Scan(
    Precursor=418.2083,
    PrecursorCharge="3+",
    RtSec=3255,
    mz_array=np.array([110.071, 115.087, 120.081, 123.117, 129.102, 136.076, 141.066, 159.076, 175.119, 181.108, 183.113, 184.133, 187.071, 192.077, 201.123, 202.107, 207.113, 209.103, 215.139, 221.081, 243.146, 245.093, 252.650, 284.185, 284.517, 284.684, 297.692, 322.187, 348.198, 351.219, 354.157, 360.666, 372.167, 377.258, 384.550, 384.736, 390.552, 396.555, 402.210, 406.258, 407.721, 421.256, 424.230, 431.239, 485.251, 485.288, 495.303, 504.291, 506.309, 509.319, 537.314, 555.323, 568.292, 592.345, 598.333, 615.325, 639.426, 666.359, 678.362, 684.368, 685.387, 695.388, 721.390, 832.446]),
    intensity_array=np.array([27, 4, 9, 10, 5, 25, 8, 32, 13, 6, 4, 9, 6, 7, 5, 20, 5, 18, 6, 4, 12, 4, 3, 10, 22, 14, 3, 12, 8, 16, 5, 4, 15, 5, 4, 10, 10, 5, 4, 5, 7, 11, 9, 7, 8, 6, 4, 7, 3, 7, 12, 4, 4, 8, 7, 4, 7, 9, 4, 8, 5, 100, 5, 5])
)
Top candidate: DAYAHPLFYR
Conf.: 98%
Could also be: n/a
PTMs: none; Error: -0.5 ppm; Precursor neutral mass: 1251.603 Da; Order taken from the database: D1-A2, Y3-A4, F8-Y9
Annotated peaks: imm H (110.071); imm F (120.081); imm Y (136.076); a(2) (159.076); y(1) (175.119); b(2) (187.071); y(5)^2 (348.198); int(YAH) (372.167); y(3) (485.251); y(4) (598.333); y(5)-NH3 (678.362); y(5) (695.388); y(6) (832.446)

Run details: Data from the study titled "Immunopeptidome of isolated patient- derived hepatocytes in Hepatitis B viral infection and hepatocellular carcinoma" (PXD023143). The sample derives from Homo sapiens. Conditions of this sample: extract: HLA-I bound peptides (immunoprecipitation). The analysis was done without digesting the sample with a protease. Instrument: Orbitrap Fusion Lumos; fragmentation: HCD.